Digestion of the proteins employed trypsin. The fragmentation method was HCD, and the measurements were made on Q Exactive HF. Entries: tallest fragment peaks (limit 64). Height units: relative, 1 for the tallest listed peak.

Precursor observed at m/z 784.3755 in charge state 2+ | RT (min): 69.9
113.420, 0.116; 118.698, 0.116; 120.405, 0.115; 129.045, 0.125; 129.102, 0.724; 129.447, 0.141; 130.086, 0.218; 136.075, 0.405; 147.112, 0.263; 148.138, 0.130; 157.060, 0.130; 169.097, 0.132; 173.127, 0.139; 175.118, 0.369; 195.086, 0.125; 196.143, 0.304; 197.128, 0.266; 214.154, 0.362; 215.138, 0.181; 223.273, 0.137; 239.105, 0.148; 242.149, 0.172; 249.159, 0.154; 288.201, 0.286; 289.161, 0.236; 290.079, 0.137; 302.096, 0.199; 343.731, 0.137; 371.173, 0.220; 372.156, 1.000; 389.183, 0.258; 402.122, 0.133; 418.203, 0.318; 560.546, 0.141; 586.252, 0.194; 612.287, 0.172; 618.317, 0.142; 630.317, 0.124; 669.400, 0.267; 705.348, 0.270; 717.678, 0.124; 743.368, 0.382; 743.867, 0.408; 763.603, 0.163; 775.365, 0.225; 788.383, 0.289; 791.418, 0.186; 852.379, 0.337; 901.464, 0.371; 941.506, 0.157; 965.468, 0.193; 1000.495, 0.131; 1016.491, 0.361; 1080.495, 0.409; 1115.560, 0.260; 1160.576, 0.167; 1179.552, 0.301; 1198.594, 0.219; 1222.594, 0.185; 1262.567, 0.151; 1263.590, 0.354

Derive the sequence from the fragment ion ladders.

The 2+ precursor at m/z 784.3755 corresponds to a neutral mass of 1566.736 Da.

For the y series, read from the C-terminus and start from water plus a proton (19.018):
y1 175.118: +156.100 = R
y2 289.161: +114.043 = N
y3 418.203: +129.042 = E
y5 618.317: +200.114 = a gap that could be L/I + S, or T + V
y6 705.348: +87.031 = S
y7 852.379: +147.031 = M(+15.99)
y8 965.468: +113.089 = L/I
y9 1080.495: +115.027 = D
y10 1179.552: +99.057 = V
What remains between the final y ion and the whole peptide (MH+)? 388.19 = a gap (residues unknown)

With a proton (1.007) as the starting point, the b ladder from the N-terminus reads:
b2 242.149: +241.142 = a gap that could be L/I + Q
b3 389.183: +147.034 = M(+15.99)

These steps get as far as [241.142]M[Oxidation]VDLM[Oxidation]S[200.114]ENR, leaving the gaps open. L stands for leucine or isoleucine, which have the same mass.

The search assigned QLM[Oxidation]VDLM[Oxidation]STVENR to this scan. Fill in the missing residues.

241.142 Da is QL, whose residues add up to 241.143.
200.114 Da is TV, whose residues add up to 200.116.
Peptide mass: 1566.738 Da (calculated).

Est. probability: 0.99
Peak identities: 175.118: y1; 289.161: y2; 418.203: y3; 618.317: y5; 705.348: y6; 852.379: y7; 965.468: y8; 1080.495: y9; 1179.552: y10; 242.149: b2; 389.183: b3; 788.383: y7-CH4SO; 901.464: y8-CH4SO; 1016.491: y9-CH4SO; 1115.560: y10-CH4SO; 371.173: b3-H2O; 372.156: b3-NH3; 586.252: b5-NH3; 1262.567: b11-NH3; 214.154: a2; 775.365: precursor-H2O^2+